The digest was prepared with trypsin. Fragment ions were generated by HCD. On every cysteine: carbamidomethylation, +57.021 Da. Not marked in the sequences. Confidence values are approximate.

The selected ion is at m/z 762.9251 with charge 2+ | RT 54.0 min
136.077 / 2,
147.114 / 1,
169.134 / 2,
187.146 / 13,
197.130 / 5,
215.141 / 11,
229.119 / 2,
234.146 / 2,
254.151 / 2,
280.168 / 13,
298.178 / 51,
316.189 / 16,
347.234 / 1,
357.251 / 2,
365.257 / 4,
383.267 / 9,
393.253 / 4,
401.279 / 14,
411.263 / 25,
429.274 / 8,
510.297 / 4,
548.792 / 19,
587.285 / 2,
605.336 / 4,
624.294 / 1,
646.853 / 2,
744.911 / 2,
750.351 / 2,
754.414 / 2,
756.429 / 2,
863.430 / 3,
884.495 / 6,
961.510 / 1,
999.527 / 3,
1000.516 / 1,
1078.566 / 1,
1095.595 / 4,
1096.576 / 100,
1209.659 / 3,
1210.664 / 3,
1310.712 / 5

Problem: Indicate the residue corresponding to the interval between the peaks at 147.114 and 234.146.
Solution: Observed 87.032, residue mass 87.032, matched to serine (S).

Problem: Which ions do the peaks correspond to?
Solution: 147.114 [y1 +K], 234.146 [y2 +S], 347.234 [y3 +L], 510.297 [y4 +Y], 756.429 [y6 +FV], 884.495 [y8 +GA], 999.527 [y9 +N[Deamidated]], 1096.576 [y10 +P], 548.792 [y10^2], 1209.659 [y11 +I], 605.336 [y11^2], 1310.712 [y12 +T], 215.141 [b2 +LT], 316.189 [b3 +T], 429.274 [b4 +I], 1078.566 [y10-H2O], 646.853 [y12-H2O^2], 197.130 [b2-H2O], 298.178 [b3-H2O], 411.263 [b4-H2O], 187.146 [a2], 401.279 [a4], 754.414 [precursor-NH3^2], 587.285 [internal-PN[Deamidated]GAFV], 136.077 [imm. Y], 1210.664 [y11 13C]

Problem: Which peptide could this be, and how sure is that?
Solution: LTTIPN[Deamidated]GAFVYLSK (confidence 0.99)

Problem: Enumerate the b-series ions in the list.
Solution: b2, b3 and b4.

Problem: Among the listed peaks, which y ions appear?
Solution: y1, y2, y3, y4, y6, y8, y9, y10, y11 and y12.

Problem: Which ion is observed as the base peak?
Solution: That's y10 at m/z 1096.576, in other words the last 10 residues (PNGAFVYLSK), charge 1+.